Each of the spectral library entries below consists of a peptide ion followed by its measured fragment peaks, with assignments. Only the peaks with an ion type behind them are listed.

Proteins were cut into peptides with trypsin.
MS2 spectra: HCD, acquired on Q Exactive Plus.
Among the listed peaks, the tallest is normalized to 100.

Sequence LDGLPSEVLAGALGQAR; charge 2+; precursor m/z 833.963
143.118 10 internal GL-CO
157.133 9 internal LA-CO
171.112 10 internal GL
175.118 28 y1
183.149 11 internal LP-CO
185.091 10 internal PS
185.128 10 internal LA
185.164 8 internal VL-CO
201.123 29 a2
211.143 11 internal LP
213.159 9 internal VL
229.117 13 b2
246.155 7 y2
258.144 18 a3
286.138 41 b3
314.133 16 internal PSE
371.228 40 a4
399.225 8 b4
413.200 21 internal PSEV
431.235 12 y4
544.318 10 y5
597.322 7 internal PSEVLA
615.355 6 y6
634.851 11 y13++
672.376 49 y7
743.413 43 y8
856.497 48 y9
955.571 22 y10
1084.607 13 y11
1171.642 15 y12
1268.692 100 y13
How sure: 99%

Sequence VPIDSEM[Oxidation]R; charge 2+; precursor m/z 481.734
70.066 99 imm. P
72.081 77 imm. V
86.097 35 imm. L/I
169.133 35 a2
175.119 8 y1
183.149 92 internal PI-CO
197.128 39 b2
211.144 32 internal PI
258.157 8 y2-CH4SO
316.149 3 internal IDS
322.154 9 y2
326.172 11 internal PID
383.674 4 y6++
400.201 23 y7-CH4SO++
423.193 3 y7-H2O++
425.237 4 b4
432.200 58 y7++
449.736 3 p-CH4SO++
474.230 20 y4-CH4SO
538.228 28 y4
542.246 2 internal PIDSE
589.257 61 y5-CH4SO
635.242 3 y5-H2O
636.233 4 y5-NH3
653.255 100 y5
702.342 29 y6-CH4SO
748.328 2 y6-H2O
766.339 33 y6
799.397 10 y7-CH4SO
How sure: 99%

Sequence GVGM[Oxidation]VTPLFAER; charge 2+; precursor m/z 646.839
102.055 9 imm. E
120.081 39 imm. F
129.102 53 a2
157.097 9 b2
173.128 10 internal VT-CO
175.118 31 y1
183.112 6 internal VT-H2O
183.148 6 internal PL-CO
201.123 18 internal VT
205.063 30 internal GM[Oxidation]
211.143 7 internal PL
214.118 22 b3
219.114 6 internal FA
297.155 5 b4-CH4SO
304.133 8 internal VGM[Oxidation]
361.152 11 b4
375.197 6 y3
396.224 10 b5-CH4SO
405.177 7 internal GM[Oxidation]VT
497.269 7 b6-CH4SO
522.266 9 y4
614.840 6 p-CH4SO++
732.401 100 y6
833.448 57 y7
932.517 39 y8
1072.574 9 y10-CH4SO
How sure: 99%

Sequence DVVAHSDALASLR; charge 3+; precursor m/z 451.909
110.071 33 imm. H
158.091 5 y1-NH3
175.118 29 y1
187.107 100 a2
215.101 14 b2
288.201 7 y2
308.170 10 internal VAH
375.234 16 y3
446.268 28 y4
476.251 15 y9-H2O++
485.256 25 y9++
511.772 5 y10-H2O++
520.775 8 y10++
559.351 9 y5
561.308 7 y11-H2O++
570.310 7 y11++
630.389 17 y6
745.418 12 y7
795.357 8 b8
832.447 36 y8
How sure: 99%

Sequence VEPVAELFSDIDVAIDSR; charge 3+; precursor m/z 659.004
143.117 11 internal VA-CO
157.132 12 internal AI-CO
158.091 6 y1-NH3
169.132 22 internal PV-CO
171.111 8 internal VA
173.091 16 internal AE-CO
175.118 22 y1
185.127 9 internal AI
187.107 11 internal DV-CO
197.128 22 internal PV
201.085 8 internal AE
201.122 52 a2
215.101 9 internal DV
229.117 38 b2
233.164 11 internal LF-CO
245.125 7 y2-NH3
261.158 8 internal LF
262.149 100 y2
268.164 19 internal PVA
286.138 11 internal DVA
300.153 7 internal VAE
314.168 8 internal AEL
326.169 8 b3
360.150 7 y3-NH3
377.176 27 y3
397.205 30 internal EPVA
431.175 12 internal SDID
463.218 6 internal LFSD
490.260 33 y4
496.275 8 b5
510.292 22 internal PVAEL
561.296 82 y5
625.314 25 b6
657.357 12 internal PVAELF
738.397 23 b7
775.389 83 y7
885.461 10 b8
888.469 19 y8
1003.500 12 y9
1087.524 18 b10
1090.531 26 y10
1237.598 10 y11
How sure: 99%